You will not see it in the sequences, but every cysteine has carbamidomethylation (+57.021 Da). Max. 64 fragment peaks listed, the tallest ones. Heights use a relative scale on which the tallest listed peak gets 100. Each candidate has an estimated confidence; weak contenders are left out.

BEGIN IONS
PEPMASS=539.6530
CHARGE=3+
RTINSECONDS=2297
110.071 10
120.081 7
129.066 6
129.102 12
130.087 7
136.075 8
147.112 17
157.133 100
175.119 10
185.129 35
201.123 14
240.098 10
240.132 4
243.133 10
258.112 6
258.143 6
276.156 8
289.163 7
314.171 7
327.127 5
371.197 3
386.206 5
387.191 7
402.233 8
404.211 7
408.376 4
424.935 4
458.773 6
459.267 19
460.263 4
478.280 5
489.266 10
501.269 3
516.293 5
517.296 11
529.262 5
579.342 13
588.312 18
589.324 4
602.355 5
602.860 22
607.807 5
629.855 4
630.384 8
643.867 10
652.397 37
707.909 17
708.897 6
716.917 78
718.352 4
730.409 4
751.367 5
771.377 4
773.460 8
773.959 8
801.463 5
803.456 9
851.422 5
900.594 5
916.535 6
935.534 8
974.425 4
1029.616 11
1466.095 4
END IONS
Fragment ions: 157.133 a(2), 716.917 y(12)^2, 652.397 y(11)^2, 185.129 b(2), 602.860 y(10)^2, 459.267 y(8)-18^2, 147.112 y(1), 707.909 y(12)-18^2, 129.102 y(1)-18, 517.296 y(4), 243.133 internal LE, 110.071 imm(H), 630.384 y(5), 773.959 y(13)^2 M+1, 935.534 y(8), 773.460 y(13)^2, 276.156 y(2), 314.171 b(3), 404.211 y(3), 130.087 y(1)-17, 387.191 y(3)-17, 258.143 y(2)-18, 386.206 y(3)-18, 478.280 y(12)^3
Possible sequences: {"ALEVIRPAHILQEK": 0.95}
Mods: none; Precursor error: -2.4 ppm; Intensity explained: 63%; Backbone bonds with an ion: 10 of 13; From protein: Eukaryotic translation initiation factor 3 subunit A (Eif3a, P23116); Location: 533-546

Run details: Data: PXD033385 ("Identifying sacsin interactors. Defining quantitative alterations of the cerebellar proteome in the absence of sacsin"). Organisms in this study: Homo sapiens and Mus musculus. Conditions of this sample: strain: C57BL/6; material: cerebellum; genotype: Sacs knockout; extract: whole tissue lysate (8 M urea); method: Orbitrap Exploris 480. The enzyme used for digestion was trypsin. MS/MS fragmentation: HCD.